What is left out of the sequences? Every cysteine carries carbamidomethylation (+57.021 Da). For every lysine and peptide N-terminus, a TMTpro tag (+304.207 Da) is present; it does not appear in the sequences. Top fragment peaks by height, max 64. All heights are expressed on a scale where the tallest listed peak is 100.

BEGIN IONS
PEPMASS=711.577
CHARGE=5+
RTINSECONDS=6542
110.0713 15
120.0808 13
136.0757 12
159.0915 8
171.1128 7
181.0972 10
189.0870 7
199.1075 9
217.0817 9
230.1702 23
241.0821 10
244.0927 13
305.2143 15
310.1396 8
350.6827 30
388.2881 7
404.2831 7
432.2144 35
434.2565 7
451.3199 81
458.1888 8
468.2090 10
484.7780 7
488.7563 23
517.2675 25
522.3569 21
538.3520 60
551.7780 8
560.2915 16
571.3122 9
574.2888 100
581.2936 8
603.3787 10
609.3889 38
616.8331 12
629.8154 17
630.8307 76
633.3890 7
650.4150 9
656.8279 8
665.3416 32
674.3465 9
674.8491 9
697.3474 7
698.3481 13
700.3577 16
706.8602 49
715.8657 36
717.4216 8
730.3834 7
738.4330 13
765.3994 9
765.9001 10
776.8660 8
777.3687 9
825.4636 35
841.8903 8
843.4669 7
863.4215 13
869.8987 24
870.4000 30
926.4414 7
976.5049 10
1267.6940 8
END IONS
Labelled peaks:
| m/z | ion |
|---|---|
| 451.3199 | y1+ +K |
| 538.3520 | y2+ +S |
| 609.3889 | y3+ +A |
| 738.4330 | y4+ +E |
| 825.4636 | y5+ +S |
| 434.2565 | b1+ +E |
| 571.3122 | b2+ +H |
| 700.3577 | b3+ +E |
| 350.6827 | b3++ |
| 863.4215 | b4+ +Y |
| 432.2144 | b4++ |
| 976.5049 | b5+ +L |
| 488.7563 | b5++ |
| 517.2675 | b6++ +G |
| 574.2888 | b7++ +N |
| 630.8307 | b8++ +L |
| 674.3465 | b9++ +S |
| 665.3416 | b9-H2O++ |
| 715.8657 | b10-H2O++ |
| 765.3994 | b11-H2O++ |
| 171.1128 | LG internal |
| 181.0972 | PT-H2O internal |
| 189.0870 | ST internal |
| 199.1075 | PT internal |
| 217.0817 | SE internal |
| 244.0927 | EN internal |
| 110.0713 | imm. H |
| 136.0757 | imm. Y |
| 305.2143 | whole tag |
| 674.8491 | b9++ iso1 |
| 765.9001 | b11-H2O++ iso1 |
First choice: EHEYLGNLSTVLPTEGTLQENVSEASK 0.99
Elemental formula: C142[13C]14H251N35[15N]4O54; Matched intensity: 66%; Protein match: Reticulon-4 (RTN4, Q9NQC3); Residues: 248-274; Organism: Homo sapiens; Precursor neutral mass: 3552.849 Da

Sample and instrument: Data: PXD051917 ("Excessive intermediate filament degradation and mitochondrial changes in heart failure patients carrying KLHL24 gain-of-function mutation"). Origin (species): Homo sapiens. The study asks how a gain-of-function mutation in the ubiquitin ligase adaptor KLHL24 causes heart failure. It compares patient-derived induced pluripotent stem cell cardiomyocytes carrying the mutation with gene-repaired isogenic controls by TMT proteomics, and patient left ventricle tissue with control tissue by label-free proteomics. Enzyme: trypsin. Setup: Orbitrap Exploris 480, HCD.